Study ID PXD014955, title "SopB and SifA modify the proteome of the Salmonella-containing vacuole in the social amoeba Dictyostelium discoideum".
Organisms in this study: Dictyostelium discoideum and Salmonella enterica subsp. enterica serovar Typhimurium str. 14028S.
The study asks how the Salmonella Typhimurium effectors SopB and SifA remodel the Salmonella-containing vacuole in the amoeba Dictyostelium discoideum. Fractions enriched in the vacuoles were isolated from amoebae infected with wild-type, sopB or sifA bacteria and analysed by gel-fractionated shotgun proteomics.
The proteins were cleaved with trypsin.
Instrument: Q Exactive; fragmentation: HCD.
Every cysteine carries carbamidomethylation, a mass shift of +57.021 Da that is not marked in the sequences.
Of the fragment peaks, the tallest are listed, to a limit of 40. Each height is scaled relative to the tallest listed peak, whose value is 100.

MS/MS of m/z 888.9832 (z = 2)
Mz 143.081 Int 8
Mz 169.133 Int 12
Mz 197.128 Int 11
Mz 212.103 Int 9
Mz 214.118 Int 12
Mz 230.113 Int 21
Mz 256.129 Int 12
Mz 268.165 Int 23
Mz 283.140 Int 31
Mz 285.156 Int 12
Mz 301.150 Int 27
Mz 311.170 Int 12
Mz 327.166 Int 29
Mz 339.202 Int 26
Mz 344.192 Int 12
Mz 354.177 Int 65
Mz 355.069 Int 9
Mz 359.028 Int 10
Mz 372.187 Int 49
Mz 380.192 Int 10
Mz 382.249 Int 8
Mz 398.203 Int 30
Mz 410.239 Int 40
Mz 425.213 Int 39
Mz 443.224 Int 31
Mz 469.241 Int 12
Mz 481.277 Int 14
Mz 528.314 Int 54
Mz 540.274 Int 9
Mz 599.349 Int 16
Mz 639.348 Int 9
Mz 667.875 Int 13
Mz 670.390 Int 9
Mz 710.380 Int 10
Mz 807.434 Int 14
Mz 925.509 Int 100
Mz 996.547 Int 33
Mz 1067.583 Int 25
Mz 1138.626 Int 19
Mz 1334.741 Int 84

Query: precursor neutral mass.
First m/z − 1.00728, then × 2: 1775.952 Da.

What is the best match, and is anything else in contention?
SAAAAAPVAAAPSAAAPAAAAK
Certainty: 99%
Alternative assignments: nothing close

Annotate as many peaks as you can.
925.51 [y11] | 1334.74 [y16] | 354.18 [b5-18] | 528.31 [y6] | 372.19 [b5] | 410.24 [internal-PVAAA] | 425.21 [b6-18] | 996.55 [y12] | 283.14 [b4-18] | 443.22 [b6] | 398.20 [internal-PSAAA] | 327.17 [internal-AAPS] | 301.15 [b4] | 339.20 [internal-AAPV] | 1067.58 [y13] | 268.17 [internal-APV] | 230.11 [b3] | 1138.63 [y14] | 599.35 [y7] | 667.88 [y16^2] | 214.12 [internal-AAA] | 285.16 [internal-AAAA] | 169.13 [internal-PV-28] | 256.13 [internal-APS] | 311.17 [internal-AAAP] | 344.19 [a5] | 197.13 [internal-PV] | 710.38 [b9] | 639.35 [b8] | 212.10 [b3-18] | 540.27 [b7] | 670.39 [y8] | 143.08 [internal-AA]